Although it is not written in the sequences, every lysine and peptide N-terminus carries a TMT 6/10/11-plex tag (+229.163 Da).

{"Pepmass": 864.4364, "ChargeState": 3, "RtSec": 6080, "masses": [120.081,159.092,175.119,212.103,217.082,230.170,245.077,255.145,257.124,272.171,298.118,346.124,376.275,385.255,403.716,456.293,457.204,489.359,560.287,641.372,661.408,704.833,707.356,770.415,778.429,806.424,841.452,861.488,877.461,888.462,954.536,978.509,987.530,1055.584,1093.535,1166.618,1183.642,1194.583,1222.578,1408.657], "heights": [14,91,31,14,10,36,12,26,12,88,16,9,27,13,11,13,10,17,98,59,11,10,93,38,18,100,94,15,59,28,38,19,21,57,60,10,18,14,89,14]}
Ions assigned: 175.119 (y1 +R), 272.171 (y2 +P), 385.255 (y3 +I), 456.293 (y4 +A), 641.372 (y6 +GQ), 770.415 (y7 +E), 841.452 (y8 +A), 954.536 (y9 +I), 1055.584 (y10 +T), 1183.642 (y11 +Q), 560.287 (b3 +TND), 707.356 (b4 +F), 806.424 (b5 +V), 877.461 (b6 +A), 978.509 (b7 +T), 1093.535 (b8 +D), 1222.578 (b9 +E), 1408.657 (b10 +W), 255.145 (y2-NH3), 1166.618 (y11-NH3), 778.429 (a5), 1194.583 (a9), 217.082 (int(TD)), 245.077 (int(DE)), 257.124 (int(GQA)), 346.124 (int(TDE)), 120.081 (immonium F), 159.092 (immonium W), 230.170 (cleaved tag)
Best match: TNDFVATDEWQTIAEGQAIPR
Confidence in the match: 99%
Also possible: none found
Modified residues: only the fixed ones
Monoisotopic mass: 2590.2866 Da
Precursor error: +0.3 ppm
Bond coverage: 17 of 20
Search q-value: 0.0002
From protein: Nucleotide exchange factor Sil1 (Sil1, Q9VBV5)
Organism: Drosophila melanogaster
Order taken from the database: T1-D3, G16-Q17

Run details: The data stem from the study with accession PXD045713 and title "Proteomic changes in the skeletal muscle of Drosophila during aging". The specimen is from Drosophila melanogaster. The sample: run type: fraction series; strain: w1118; material: thorax (skeletal muscle), male; mixed conditions: age 1 week and 8 weeks; fraction: 8. The protease here was trypsin. For these measurements the instrument was Orbitrap Fusion and fragmentation was done by HCD.